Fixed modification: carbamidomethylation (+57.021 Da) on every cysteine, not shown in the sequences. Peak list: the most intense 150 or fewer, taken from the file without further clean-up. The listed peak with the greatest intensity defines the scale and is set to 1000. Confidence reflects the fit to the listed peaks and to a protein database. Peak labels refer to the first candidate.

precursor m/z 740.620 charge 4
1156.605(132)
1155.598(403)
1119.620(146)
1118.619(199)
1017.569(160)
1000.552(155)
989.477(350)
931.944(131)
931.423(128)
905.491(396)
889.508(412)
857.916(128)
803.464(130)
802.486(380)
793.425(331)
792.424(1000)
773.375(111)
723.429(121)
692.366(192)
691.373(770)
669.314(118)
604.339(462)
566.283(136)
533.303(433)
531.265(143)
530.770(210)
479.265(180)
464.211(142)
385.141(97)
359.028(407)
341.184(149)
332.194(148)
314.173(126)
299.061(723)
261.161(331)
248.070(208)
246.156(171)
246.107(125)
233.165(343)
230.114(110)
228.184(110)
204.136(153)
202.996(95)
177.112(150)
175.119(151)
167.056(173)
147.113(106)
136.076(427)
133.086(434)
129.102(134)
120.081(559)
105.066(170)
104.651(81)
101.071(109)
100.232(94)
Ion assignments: 175.119 is y_1 +R; 246.156 is y_2 +A; 533.303 is y_5 +SSL; 604.339 is y_6 +A; 691.373 is y_7 +S; 792.424 is y_8 +T; 905.491 is y_9 +L; 1155.598 is y_11 +SY; 246.107 is b_3 +SGT; 989.477 is b_12; 341.184 is b_4-H2O; 230.114 is internal SAA; 314.173 is internal ALE; 136.076 is immonium Y; 793.425 is y_8 isotope; 1156.605 is y_11 isotope
Proposed peptides:
- SGTISTSAAAAAAALEASN[+0.9840]ASSYLTSASSLAR	65%
- SGTISTSAAAAAAALEASNASSYLTSASSLAR isolated at M+1	25%
Deamidation and a 13C precursor both add about 1 Da.
Observed mass: 2958.451 Da

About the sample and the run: Sample origin: Homo sapiens. Proteolytic enzyme: trypsin. Spectra were acquired by HCD fragmentation.